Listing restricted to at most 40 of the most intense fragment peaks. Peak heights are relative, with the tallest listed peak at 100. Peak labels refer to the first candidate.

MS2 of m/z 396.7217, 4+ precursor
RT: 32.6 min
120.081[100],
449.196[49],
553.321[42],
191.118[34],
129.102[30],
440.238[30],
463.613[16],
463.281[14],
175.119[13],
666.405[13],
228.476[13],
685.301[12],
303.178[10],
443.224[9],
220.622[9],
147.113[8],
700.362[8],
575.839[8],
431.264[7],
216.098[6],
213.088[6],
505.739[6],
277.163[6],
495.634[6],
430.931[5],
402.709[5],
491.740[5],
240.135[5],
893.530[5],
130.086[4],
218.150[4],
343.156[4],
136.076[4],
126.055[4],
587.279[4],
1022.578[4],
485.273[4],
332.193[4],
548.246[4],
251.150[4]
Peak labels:
| m/z | ion |
|---|---|
| 175.119 | y1 |
| 303.178 | y2 |
| 440.238 | y3 |
| 220.622 | y3²⁺ |
| 553.321 | y4 |
| 277.163 | y4²⁺ |
| 666.405 | y5 |
| 893.530 | y7 |
| 1022.578 | y8 |
| 575.839 | y9²⁺ |
| 191.118 | a2 |
| 216.098 | internal SQ |
| 251.150 | internal IH |
| 485.273 | internal KENL |
| 120.081 | immonium F |
Leading candidate: AFSQKENLIIHQR
Confidence: 99%
Formula: C70H114N22O20; Calculated mass: 1582.8580 Da; Explained intensity: 55%; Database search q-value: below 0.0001; Source protein: Zinc finger protein 260 (ZNF260, Q3ZCT1); Residues: 200-212; Taxon: Homo sapiens; Observed mass: 1582.858 Da; Stretches of unproven order: A1-Q4, N7-L8

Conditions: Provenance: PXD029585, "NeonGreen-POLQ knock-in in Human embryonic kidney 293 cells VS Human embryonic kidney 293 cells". The sample is from Homo sapiens. Recorded for this sample: strain: HEK-293T; material: nuclear extract; extract: mNeonGreen-Trap immunoprecipitation. The digest was prepared with trypsin. Acquisition details: instrument Orbitrap Exploris 480, fragmentation HCD.